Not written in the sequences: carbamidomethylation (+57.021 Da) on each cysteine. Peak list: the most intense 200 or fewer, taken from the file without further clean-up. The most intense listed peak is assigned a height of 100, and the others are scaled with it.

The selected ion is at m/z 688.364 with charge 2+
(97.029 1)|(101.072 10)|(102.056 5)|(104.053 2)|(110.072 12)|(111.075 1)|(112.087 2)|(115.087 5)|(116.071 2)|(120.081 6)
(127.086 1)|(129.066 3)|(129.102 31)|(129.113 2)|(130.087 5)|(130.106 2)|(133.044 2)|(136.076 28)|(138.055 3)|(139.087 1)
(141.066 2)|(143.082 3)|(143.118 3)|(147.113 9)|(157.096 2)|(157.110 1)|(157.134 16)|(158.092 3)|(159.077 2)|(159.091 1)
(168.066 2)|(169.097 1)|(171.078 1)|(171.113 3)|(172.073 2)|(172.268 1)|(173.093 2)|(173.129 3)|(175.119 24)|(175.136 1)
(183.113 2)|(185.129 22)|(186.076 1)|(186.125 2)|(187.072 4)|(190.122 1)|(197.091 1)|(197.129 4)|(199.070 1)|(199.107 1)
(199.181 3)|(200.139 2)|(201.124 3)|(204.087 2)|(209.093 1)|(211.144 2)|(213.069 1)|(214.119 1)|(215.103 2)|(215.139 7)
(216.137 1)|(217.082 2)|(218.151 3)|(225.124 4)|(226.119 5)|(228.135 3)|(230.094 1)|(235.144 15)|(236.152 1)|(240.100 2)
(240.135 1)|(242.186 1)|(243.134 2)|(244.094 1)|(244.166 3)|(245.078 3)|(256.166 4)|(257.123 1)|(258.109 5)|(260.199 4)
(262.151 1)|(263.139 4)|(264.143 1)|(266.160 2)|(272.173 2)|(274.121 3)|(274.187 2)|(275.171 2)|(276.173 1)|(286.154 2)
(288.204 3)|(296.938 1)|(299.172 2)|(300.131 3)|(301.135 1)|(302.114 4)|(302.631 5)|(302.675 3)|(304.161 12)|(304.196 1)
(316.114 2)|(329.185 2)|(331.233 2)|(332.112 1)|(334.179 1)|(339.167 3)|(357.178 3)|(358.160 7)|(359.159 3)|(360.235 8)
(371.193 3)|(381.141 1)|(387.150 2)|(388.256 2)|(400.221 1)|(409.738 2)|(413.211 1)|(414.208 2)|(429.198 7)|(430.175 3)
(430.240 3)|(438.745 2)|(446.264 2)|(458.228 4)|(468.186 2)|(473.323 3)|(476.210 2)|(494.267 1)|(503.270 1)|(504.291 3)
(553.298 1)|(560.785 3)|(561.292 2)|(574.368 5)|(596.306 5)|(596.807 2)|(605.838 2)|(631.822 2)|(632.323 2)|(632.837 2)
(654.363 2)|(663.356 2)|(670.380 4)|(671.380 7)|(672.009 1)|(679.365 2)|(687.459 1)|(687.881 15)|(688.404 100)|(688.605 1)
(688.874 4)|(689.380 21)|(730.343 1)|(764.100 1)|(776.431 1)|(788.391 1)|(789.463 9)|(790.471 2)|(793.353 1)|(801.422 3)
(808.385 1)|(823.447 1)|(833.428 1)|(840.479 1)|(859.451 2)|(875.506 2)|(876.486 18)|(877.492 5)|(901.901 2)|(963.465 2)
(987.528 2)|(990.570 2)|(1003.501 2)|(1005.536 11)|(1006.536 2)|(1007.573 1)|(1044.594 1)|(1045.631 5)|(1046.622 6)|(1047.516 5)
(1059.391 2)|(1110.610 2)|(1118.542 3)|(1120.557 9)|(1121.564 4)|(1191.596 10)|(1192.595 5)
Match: LAADESTNTIGKR
Confidence: 0.99
Calculated mass: 1374.7103 Da
Termini: one end was not made by the enzyme
Order not shown by the fragments: T7-N8, G11-K12
Assignments: 175.119 y1; 185.129 b2; 876.486 y8; 157.134 a2; 1005.536 y9; 1191.596 y11; 789.463 y7; 1120.557 y10; 360.235 y3; 671.380 y6-17; 574.368 y5; 258.109 AAD internal; 596.306 y11^2; 102.056 E immonium; 877.492 y8 iso1; 1192.595 y11 iso1; 1121.564 y10 iso1; 256.166 b3; 473.323 y4; 430.240 y8-17^2; 560.785 y10^2; 371.193 b4; 158.092 y1-17; 631.822 y12^2; 1006.536 y9 iso1; 632.323 y12^2 iso1; 987.528 y9-18; 129.113 R immonium; 316.114 ADE internal; 679.365 p-18^2; 329.185 NTI internal; 438.745 y8^2; 561.292 y10^2 iso1; 596.807 y11^2 iso1; 112.087 R-17 immonium; 387.150 AADE internal; 790.471 y7 iso1; 494.267 y9-18^2; 503.270 y9^2; 157.110 y1-18; 332.112 DES internal

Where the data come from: Material from Echinococcus multilocularis was analysed. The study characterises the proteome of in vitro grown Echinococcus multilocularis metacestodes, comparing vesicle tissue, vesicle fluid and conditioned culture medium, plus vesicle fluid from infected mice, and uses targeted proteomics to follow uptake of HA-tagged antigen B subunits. Sample conditions: material: metacestode vesicle tissue; method: nanoLC C18, Q Exactive, data-dependent label-free. enzyme=trypsin. Fragmentation = HCD.